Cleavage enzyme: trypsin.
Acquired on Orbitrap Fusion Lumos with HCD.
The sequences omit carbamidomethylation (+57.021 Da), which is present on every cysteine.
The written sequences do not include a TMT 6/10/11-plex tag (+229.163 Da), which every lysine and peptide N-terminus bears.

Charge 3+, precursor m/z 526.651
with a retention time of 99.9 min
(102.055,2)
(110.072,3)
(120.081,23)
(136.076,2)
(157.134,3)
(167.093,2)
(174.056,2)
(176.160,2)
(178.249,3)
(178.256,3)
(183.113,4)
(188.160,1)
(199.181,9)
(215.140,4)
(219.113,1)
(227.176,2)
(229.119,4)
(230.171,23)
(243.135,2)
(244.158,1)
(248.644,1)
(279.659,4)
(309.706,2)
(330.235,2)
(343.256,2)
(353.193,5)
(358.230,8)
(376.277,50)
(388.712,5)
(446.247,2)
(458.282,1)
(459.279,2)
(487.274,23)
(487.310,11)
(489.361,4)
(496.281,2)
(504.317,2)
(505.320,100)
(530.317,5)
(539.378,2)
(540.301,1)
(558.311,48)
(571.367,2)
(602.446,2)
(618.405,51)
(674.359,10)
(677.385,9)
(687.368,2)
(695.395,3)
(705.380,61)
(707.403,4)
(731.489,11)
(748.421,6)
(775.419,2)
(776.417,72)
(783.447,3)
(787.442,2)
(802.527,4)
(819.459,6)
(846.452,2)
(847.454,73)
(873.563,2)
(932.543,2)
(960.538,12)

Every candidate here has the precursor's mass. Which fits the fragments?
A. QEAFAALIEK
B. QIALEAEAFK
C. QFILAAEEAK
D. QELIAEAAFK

It is A, QEAFAALIEK. Match counts for b and y ions: 14 for A, 2 for B, 3 for C and 3 for D.

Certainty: firm, 99%
Labelled peaks: 376.277 (y1+); 505.320 (y2+); 618.405 (y3+); 309.706 (y3++); 731.489 (y4+); 802.527 (y5+); 873.563 (y6+); 358.230 (b1+); 487.274 (b2+); 558.311 (b3+); 705.380 (b4+); 776.417 (b5+); 847.454 (b6+); 960.538 (b7+); 487.310 (y2-H2O+); 244.158 (y2-H2O++); 540.301 (b3-H2O+); 687.368 (b4-H2O+); 330.235 (a1+); 459.279 (a2+); 530.317 (a3+); 677.385 (a4+); 748.421 (a5+); 819.459 (a6+); 932.543 (a7+); 199.181 (int. LI-CO); 215.140 (int. IE-CO); 219.113 (int. AF); 227.176 (int. LI); 243.135 (int. IE); 102.055 (imm(E)); 120.081 (imm(F)); 230.171 (whole tag)